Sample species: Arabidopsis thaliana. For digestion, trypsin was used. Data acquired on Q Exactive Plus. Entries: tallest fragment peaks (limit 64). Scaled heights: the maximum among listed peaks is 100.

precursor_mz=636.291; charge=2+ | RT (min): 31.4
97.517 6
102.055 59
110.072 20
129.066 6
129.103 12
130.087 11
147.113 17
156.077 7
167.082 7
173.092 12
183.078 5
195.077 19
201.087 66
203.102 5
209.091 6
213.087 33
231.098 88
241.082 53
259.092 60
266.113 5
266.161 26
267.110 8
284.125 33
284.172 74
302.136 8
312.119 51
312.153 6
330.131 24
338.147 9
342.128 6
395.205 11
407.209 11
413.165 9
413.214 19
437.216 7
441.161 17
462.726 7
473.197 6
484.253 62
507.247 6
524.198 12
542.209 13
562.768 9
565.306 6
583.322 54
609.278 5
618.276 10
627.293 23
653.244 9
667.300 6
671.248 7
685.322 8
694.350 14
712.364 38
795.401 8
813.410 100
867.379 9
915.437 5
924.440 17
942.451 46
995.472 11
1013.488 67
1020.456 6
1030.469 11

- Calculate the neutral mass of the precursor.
  With 1.00728 as the proton mass, (m/z − 1.00728) × 2 = 1270.567 Da.

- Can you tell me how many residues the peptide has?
  11 residues long.

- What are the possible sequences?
  - EEAETEVAEHK - very high, 99%

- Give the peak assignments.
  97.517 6 none
102.055 59 a1
110.072 20 immonium H
129.066 6 none
129.103 12 y1-H2O
130.087 11 y1-NH3
147.113 17 y1
156.077 7 none
167.082 7 none
173.092 12 internal EA-CO
183.078 5 internal EA-H2O
195.077 19 none
201.087 66 internal EA
203.102 5 none
209.091 6 none
213.087 33 none
231.098 88 a2
241.082 53 b2-H2O
259.092 60 b2
266.113 5 none
266.161 26 y2-H2O
267.110 8 internal EH
284.125 33 none
284.172 74 y2
302.136 8 a3
312.119 51 b3-H2O
312.153 6 none
330.131 24 b3
338.147 9 internal AEH
342.128 6 none
395.205 11 y3-H2O
407.209 11 y7(2+)
413.165 9 none
413.214 19 y3
437.216 7 internal VAEH
441.161 17 b4-H2O
462.726 7 y8-H2O(2+)
473.197 6 none
484.253 62 y4
507.247 6 y9(2+)
524.198 12 none
542.209 13 b5-H2O
562.768 9 y10-H2O(2+)
565.306 6 y5-H2O
583.322 54 y5
609.278 5 none
618.276 10 none
627.293 23 p-H2O(2+)
653.244 9 none
667.300 6 none
671.248 7 b6-H2O
685.322 8 none
694.350 14 y6-H2O
712.364 38 y6
795.401 8 y7-H2O
813.410 100 y7
867.379 9 none
915.437 5 none
924.440 17 y8-H2O
942.451 46 y8
995.472 11 y9-H2O
1013.488 67 y9
1020.456 6 none
1030.469 11 none

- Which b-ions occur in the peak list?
  b2 and b3.

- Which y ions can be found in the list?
  y1, y2, y3, y4, y5, y6, y7, y8 and y9.

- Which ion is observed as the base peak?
  The peak at m/z 813.410 is assigned to y7, which represents the last 7 residues (TEVAEHK), charge 1+.

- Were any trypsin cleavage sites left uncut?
  Zero.